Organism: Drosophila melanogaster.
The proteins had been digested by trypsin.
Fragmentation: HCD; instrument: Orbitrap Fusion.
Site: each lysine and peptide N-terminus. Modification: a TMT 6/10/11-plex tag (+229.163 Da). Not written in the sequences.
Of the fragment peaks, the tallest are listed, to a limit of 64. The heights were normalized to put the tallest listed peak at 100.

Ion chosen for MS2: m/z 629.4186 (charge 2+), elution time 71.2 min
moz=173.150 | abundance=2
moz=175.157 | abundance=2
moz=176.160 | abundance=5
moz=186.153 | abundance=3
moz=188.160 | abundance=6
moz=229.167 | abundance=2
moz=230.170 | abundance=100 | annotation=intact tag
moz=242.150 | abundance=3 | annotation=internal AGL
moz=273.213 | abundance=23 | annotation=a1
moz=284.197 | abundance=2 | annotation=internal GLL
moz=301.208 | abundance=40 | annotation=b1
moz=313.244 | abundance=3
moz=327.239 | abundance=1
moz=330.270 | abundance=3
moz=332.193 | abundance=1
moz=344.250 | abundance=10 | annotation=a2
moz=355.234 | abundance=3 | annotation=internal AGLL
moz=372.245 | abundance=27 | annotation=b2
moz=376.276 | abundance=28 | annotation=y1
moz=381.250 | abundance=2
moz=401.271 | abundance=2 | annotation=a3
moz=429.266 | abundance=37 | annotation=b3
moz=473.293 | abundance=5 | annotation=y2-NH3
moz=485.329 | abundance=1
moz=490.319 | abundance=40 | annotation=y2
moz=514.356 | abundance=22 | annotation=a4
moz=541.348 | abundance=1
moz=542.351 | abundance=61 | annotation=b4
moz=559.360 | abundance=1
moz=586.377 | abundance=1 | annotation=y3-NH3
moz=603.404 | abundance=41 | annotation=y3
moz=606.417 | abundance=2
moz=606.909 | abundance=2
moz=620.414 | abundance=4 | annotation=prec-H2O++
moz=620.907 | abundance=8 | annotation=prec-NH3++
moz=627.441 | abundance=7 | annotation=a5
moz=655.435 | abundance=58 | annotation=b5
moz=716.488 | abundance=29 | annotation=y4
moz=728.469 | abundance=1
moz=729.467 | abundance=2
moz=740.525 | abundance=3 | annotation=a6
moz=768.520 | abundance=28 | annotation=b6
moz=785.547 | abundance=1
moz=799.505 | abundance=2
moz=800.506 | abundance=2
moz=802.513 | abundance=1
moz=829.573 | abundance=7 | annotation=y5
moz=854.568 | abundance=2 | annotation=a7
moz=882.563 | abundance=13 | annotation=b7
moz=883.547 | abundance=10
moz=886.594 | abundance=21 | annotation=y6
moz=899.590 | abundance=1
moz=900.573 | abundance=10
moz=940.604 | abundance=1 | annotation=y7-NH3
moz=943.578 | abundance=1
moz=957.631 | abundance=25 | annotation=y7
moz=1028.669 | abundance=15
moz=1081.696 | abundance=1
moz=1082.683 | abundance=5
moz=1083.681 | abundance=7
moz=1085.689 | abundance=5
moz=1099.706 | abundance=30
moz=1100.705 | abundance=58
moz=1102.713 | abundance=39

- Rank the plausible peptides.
  AAGLLLNK
Confidence: confident, 99%

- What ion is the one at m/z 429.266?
  Assignment for m/z 429.266: b3, i.e. the first 3 residues (AAG), charge 1+.

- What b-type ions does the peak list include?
  b1, b2, b3, b4, b5, b6 and b7.

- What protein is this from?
  Phosphoglycerate kinase (Pgk, Q01604), residues 183 to 190.

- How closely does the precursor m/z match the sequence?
  We calculate m/z 629.4184, so the error is +0.4 ppm.